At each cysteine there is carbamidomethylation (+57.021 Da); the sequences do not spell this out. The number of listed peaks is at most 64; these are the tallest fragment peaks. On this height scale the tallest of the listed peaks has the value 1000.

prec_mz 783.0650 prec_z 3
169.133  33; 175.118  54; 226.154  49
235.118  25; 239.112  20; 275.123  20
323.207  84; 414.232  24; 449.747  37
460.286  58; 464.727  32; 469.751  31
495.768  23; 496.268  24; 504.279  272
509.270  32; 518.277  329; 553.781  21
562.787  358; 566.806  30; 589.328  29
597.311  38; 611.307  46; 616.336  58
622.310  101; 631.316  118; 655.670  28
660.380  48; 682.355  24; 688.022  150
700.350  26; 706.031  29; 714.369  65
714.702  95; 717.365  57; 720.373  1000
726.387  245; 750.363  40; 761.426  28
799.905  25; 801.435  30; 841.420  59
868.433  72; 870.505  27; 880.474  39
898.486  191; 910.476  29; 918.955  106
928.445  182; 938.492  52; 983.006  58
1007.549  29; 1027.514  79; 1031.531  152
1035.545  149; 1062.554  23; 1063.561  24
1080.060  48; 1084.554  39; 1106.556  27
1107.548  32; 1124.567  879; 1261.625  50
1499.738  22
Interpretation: ERPKTHVTHHPVSDHEATLR
Chance of being right: 90%
Modifications: none
Formula: C100H159N35O31
Monoisotopic mass: 2346.1941 Da
Error: -8.9 ppm
Explained intensity: 50%
Observed mass: 2346.173 Da
Peak identities: 175.118: y1; 226.154: PK internal; 235.118: HP internal; 239.112: TH internal; 275.123: HH internal; 460.286: y4; 464.727: y8^2+; 553.781: y10-H2O^2+; 562.787: y10^2+; 589.328: y5; 622.310: y11-H2O^2+; 631.316: y11^2+; 655.670: y17^3+; 688.022: y18^3+; 726.387: y6; 750.363: y13^2+; 799.905: y14^2+; 841.420: y7; 868.433: y15^2+; 918.955: y16^2+; 928.445: y8; 983.006: y17^2+; 1027.514: y9; 1031.531: y18^2+; 1106.556: y10-H2O; 1107.548: y10-NH3; 1124.567: y10; 1261.625: y11; 1499.738: y13

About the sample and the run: The sample comes from Homo sapiens. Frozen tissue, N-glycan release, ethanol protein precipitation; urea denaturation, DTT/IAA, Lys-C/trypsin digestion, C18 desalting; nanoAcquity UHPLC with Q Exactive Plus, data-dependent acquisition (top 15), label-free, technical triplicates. Conditions of this sample: material: lung tissue; clinical group: adjacent non-malignant lung tissue; method: nanoLC-MS/MS, Q Exactive Plus, data-dependent, label-free. Method used for fragmentation: HCD.